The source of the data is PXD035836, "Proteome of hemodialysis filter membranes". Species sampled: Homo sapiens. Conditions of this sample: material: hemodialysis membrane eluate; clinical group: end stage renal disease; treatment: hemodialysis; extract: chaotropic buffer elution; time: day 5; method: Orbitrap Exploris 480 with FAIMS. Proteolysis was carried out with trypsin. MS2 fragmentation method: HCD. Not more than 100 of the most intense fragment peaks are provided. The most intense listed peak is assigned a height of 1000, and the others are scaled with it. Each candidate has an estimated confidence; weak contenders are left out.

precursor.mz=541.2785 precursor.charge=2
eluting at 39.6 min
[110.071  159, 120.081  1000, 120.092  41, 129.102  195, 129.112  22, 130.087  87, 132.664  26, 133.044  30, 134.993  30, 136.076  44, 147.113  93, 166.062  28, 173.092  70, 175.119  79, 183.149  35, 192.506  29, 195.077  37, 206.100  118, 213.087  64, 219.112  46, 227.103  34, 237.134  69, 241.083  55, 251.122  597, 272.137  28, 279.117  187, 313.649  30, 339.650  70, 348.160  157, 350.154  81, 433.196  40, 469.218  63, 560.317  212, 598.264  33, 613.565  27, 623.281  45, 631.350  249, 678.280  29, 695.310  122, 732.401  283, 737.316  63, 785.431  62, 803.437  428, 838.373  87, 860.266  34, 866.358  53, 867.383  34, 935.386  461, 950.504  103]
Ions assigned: 175.12 is y1 | 560.32 is y5 | 631.35 is y6 | 732.40 is y7 | 803.44 is y8 | 950.50 is y9 | 279.12 is b2 | 350.15 is b3 | 272.14 is y2-NH3 | 785.43 is y8-H2O | 433.20 is b4-H2O | 251.12 is a2 | 173.09 is int AT | 219.11 is int FA | 120.08 is F immonium | 129.11 is R immonium
Best hit: MFATAGTLNR (confidence 0.99)
PTMs: none | Molecular formula: C46H76N14O14S | Matched intensity: 58% | Cleavages seen: 6 of 9 | Taxon: Homo sapiens | Observed mass: 1080.542 Da | Cleavage: one end was not made by the enzyme | Order taken from the database: G6-N9